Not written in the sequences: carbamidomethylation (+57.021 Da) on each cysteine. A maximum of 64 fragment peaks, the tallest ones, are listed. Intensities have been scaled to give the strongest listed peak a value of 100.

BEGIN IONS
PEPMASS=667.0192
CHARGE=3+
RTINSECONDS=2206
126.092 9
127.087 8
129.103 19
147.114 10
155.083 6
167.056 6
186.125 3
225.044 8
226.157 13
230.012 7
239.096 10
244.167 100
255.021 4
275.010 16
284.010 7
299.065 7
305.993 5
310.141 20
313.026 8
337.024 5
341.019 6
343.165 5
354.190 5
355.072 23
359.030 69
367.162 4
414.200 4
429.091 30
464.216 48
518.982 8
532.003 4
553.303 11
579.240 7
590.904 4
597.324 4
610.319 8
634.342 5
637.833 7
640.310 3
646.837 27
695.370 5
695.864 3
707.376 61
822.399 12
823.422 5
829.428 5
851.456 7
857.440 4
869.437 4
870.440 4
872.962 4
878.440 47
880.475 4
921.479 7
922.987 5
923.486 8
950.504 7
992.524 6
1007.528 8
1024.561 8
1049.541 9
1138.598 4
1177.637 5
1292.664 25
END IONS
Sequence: (ac)-GPTGERPLAAGKDPGPPDPK
Confidence in the match: 99%
Next best: none
Modified residues: acetylation on the N-terminus
Calculated monoisotopic mass: 1998.0171 Da
Intensity explained: 61%
Observed mass: 1998.036 Da
What each peak is: 127.087 is int PG-CO, 129.103 is y1-H2O, 147.114 is y1, 155.083 is int PG, 186.125 is int GK, 226.157 is y2-H2O, 244.167 is y2, 310.141 is int PPD, 354.190 is y7^2+, 367.162 is int DPGP, 464.216 is int PGPPD, 553.303 is y5, 610.319 is y6, 637.833 is b13-H2O^2+, 640.310 is b6, 646.837 is b13^2+, 695.370 is b14^2+, 707.376 is y7, 822.399 is y8, 851.456 is y17^2+, 869.437 is b18-H2O^2+, 878.440 is b18^2+, 921.479 is b9, 950.504 is y9, 992.524 is b10, 1007.528 is y10, 1049.541 is b11, 1177.637 is b12, 1292.664 is b13

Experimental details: Derived from Homo sapiens. The sample was digested using trypsin. Fragmentation technique: HCD.